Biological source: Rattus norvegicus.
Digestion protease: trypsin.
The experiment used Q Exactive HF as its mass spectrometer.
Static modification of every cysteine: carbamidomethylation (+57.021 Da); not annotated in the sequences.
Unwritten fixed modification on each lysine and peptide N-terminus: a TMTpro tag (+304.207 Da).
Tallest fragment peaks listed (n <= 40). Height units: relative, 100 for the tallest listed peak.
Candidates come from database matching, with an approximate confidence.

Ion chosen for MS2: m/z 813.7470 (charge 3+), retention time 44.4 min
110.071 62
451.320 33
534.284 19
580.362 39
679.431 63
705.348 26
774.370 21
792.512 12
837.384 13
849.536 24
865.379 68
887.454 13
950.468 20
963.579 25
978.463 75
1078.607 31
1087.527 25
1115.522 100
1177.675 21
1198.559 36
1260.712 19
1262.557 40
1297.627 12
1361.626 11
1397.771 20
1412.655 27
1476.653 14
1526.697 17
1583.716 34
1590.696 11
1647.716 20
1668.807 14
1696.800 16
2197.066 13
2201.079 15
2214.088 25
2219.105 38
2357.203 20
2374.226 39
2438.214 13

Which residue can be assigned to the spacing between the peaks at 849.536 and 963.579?
Observed difference: 114.043. Matching residue: asparagine (N). Residue mass: 114.043.

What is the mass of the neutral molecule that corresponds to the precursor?
2438.219 Da, obtained as 3 × (m/z − 1.00728).

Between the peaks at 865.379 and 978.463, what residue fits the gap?
The separation is 113.084, consistent with leucine or isoleucine (L/I) at residue mass 113.084.

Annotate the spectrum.
y(1) +K	451.320
y(2) +E	580.362
y(3) +V	679.431
y(4) +I	792.512
y(5) +G	849.536
y(6) +N	963.579
y(7) +D	1078.607
y(8) +V	1177.675
b(2) +ND	534.284
b(4) +GN	705.348
b(5) +C	865.379
b(6) +I	978.463
b(7) +H	1115.522
b(8) +M(ox)	1262.557
b(9) +V	1361.626
b(10) +D	1476.653
b(11) +N	1590.696
b(12) +G	1647.716
y(9)-64	1260.712
y(10)-64	1397.771
b(8)-64	1198.559
b(9)-64	1297.627
b(10)-64	1412.655
b(11)-64	1526.697
b(12)-64	1583.716
b(13)-64	1696.800
a(5)	837.384
a(6)	950.468
a(7)	1087.527
Imm-H	110.071

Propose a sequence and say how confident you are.
NDGNCIHM(ox)VDNGIVEK
Chance of being right: 0.99

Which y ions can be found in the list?
y1, y2, y3, y4, y5, y6, y7 and y8.

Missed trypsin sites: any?
None were missed.